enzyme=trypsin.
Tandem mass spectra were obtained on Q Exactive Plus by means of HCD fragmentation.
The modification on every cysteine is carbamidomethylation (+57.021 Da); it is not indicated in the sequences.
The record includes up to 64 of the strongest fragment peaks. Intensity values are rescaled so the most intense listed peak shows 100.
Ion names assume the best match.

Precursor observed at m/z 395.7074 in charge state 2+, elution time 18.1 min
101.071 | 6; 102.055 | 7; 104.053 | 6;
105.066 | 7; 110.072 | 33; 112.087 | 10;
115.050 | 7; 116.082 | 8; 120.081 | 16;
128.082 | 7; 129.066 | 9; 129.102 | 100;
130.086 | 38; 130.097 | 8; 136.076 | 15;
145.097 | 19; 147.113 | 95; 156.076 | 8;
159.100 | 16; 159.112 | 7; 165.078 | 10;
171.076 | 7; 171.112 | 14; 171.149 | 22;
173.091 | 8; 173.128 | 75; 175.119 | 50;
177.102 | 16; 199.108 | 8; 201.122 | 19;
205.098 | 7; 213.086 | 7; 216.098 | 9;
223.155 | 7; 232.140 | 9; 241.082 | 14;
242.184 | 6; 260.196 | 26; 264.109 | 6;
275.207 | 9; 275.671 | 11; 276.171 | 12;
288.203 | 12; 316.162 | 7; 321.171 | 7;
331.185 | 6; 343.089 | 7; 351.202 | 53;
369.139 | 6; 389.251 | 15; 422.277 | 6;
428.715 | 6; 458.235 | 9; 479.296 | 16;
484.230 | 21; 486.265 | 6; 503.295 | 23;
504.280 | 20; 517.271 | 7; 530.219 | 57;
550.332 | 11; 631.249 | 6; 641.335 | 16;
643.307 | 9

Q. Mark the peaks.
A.
- y1-H2O, 129.10
- y1, 147.11
- y1-NH3, 130.09
- immonium F, 120.08
- y4, 479.30
- b2, 241.08
- y5++, 275.67
- y5, 550.33
- y2, 275.21
- a2, 213.09
- immonium E, 102.06
- y6-H2O++, 331.19
- b4, 369.14
- immonium Q, 101.07
- y3, 422.28

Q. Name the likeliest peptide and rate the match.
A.
1. [Gln->pyro-Glu]-QEAGFKK (high)

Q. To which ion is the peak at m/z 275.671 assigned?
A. The ion observed at m/z 275.671 is y5++. It represents the last 5 residues (AGFKK), charge 2+.